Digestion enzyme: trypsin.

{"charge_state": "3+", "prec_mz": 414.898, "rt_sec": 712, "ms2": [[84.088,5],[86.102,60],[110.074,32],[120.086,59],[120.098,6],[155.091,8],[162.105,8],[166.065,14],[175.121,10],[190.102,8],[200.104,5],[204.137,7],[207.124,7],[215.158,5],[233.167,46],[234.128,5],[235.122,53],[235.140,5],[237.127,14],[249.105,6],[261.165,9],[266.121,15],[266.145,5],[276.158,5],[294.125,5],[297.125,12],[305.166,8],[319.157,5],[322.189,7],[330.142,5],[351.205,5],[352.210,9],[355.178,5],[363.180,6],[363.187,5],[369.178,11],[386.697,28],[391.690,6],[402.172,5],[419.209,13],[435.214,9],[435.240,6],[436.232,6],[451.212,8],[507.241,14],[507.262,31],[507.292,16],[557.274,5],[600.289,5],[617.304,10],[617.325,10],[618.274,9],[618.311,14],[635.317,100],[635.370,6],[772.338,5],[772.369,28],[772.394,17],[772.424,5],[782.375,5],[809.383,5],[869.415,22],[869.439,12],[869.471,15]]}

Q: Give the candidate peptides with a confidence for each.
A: LFIPHQANFR - 0.99

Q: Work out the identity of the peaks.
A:
y1: 175.121
y2: 322.189
y3: 436.232
y4: 507.262
y5: 635.317
y6: 772.394
y6++: 386.697
y7: 869.439
y7++: 435.214
b2: 261.165
y2-NH3: 305.166
y3-NH3: 419.209
y5-NH3: 618.311
a2: 233.167
internal PHQ: 363.180
internal HQAN: 451.212

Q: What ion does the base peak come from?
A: The peak at m/z 635.317 is the ion y5, which here means the last 5 residues (QANFR), charge 1+.

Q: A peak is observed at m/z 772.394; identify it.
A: m/z 772.394 is identified as y6, representing the last 6 residues (HQANFR), charge 1+.

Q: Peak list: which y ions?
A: y1, y2, y3, y4, y5, y6 and y7.